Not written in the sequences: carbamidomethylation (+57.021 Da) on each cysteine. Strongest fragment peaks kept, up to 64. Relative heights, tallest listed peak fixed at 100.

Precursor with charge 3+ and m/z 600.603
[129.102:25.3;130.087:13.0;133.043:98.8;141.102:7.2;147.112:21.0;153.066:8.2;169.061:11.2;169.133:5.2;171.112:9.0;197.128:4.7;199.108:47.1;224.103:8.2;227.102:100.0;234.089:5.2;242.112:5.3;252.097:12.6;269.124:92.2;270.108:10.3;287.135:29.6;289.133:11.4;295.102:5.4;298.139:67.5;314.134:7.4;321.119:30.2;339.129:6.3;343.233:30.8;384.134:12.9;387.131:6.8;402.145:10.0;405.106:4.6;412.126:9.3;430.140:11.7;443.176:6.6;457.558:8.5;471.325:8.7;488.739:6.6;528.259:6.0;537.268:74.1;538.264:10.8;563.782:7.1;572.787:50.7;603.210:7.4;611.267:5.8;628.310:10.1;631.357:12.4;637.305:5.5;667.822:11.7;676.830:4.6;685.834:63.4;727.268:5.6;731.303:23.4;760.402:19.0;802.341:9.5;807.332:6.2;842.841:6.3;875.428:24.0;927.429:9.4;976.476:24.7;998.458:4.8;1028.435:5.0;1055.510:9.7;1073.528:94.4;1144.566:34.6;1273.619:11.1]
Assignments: {"y1": 147.112, "y3": 343.233, "y4": 471.325, "y5": 631.357, "y6": 760.402, "y7": 875.428, "y8": 976.476, "y8 2+": 488.739, "y9": 1073.528, "y9 2+": 537.268, "y10": 1144.566, "y10 2+": 572.787, "y11": 1273.619, "y11 2+": 637.305, "y12 2+": 685.834, "b2": 169.061, "b3": 270.108, "b4": 430.140, "b7": 727.268, "y1-H2O": 129.102, "y1-NH3": 130.087, "y9-H2O": 1055.510, "y9-H2O 2+": 528.259, "y10-H2O 2+": 563.782, "y12-H2O 2+": 676.830, "b3-H2O": 252.097, "b4-H2O": 412.126, "a3": 242.112, "a4": 402.145, "int(PV-CO)": 169.133, "int(PT-CO)": 171.112, "int(PV)": 197.128, "int(PT)": 199.108, "int(PE)": 227.102, "int(CK)": 289.133, "int(PEA)": 298.139, "int(PTD)": 314.134, "int(CPE)": 387.131, "int(DEC)": 405.106, "int(PTDE)": 443.176, "int(PTDEC)": 603.210, "int(PEAPTD)": 611.267, "int(PTDECK)": 731.303, "imm. C(cam)": 133.043}
Leading candidate: [-18.0106]-EGTCPEAPTDECKPVK (prob. 70%); or something unlisted (prob. 30%)

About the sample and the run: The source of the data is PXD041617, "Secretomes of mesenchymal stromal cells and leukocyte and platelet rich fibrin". Sample origin: Homo sapiens. The proteins had been digested by trypsin. How were the spectra acquired? On LTQ Orbitrap Elite, using HCD.